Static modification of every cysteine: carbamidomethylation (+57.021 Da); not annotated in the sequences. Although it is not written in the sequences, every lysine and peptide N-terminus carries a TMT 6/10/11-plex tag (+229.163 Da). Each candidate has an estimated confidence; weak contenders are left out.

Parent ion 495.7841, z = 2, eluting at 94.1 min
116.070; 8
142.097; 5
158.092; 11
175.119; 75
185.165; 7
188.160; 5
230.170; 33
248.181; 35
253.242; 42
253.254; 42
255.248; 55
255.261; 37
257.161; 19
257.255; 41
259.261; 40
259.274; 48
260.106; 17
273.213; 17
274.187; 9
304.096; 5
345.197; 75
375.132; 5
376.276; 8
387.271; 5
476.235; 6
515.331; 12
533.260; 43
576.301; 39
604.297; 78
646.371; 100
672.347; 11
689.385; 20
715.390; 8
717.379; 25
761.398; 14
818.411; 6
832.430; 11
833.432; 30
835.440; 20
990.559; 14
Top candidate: N[Deamidated]MGAIVR
Certainty: 99%
Modified residues: deamidation on N1
Elemental formula: C39[13C]4H76N11[15N]O12S
Monoisotopic mass: 989.5531 Da
Backbone bonds with an ion: 6 of 6
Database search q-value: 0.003
Organism: Mytilus galloprovincialis
Assigned peaks: 158.09 is y1-NH3, 175.12 is y1, 230.17 is whole tag, 257.16 is y2-NH3, 260.11 is int MGA, 274.19 is y2, 345.20 is b1, 387.27 is y3, 476.24 is b2, 515.33 is y5, 533.26 is b3, 576.30 is a4, 604.30 is b4, 646.37 is y6, 689.39 is a5, 717.38 is b5, 990.56 is precursor

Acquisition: The biological source of the sample is Mytilus galloprovincialis. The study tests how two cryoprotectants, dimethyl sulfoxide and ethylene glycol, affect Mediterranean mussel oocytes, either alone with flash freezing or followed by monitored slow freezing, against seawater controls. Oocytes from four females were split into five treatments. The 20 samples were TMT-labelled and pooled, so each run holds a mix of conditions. Sample details: material: oocytes; multiplexed conditions: seawater control, DMSO 1.5 M, ethylene glycol 1.5 M, each cryoprotectant with flash freezing or monitored slow freezing; fraction: 4. The digesting enzyme was trypsin. Spectrometer: LTQ Orbitrap Elite.